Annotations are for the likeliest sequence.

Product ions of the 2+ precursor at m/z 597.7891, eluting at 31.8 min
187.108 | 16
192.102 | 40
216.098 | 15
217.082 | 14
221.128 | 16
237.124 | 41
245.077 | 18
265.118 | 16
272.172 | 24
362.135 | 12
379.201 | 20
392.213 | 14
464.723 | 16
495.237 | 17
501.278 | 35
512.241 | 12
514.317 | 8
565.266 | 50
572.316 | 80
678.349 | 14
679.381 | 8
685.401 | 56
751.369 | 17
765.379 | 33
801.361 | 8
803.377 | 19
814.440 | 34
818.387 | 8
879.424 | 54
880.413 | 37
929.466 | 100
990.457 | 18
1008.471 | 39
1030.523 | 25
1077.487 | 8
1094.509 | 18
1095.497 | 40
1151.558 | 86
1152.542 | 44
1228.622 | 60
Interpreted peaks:
379.201  y3
565.266  y5
678.349  y6
765.379  y7
879.424  y8
1008.471  y9
1095.497  y10
187.108  b2
990.457  y9-18
1077.487  y10-18
Proposed sequence: VSQ(deam)NSLGEMTK - 0.80; or VSQN(deam)SLGEMTK - 0.20
Organism: Homo sapiens
Precursor neutral mass: 1193.564 Da

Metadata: The sample analysed here came from Homo sapiens. Recorded for this sample: run type: fraction series; material: cell lysate tryptic digest; method: 2D SCX-RP UHPLC-MS/MS, short gradients; fraction: SCX 10 mM salt step. Peptides were generated by digestion with trypsin. For these spectra the fragmentation method was HCD.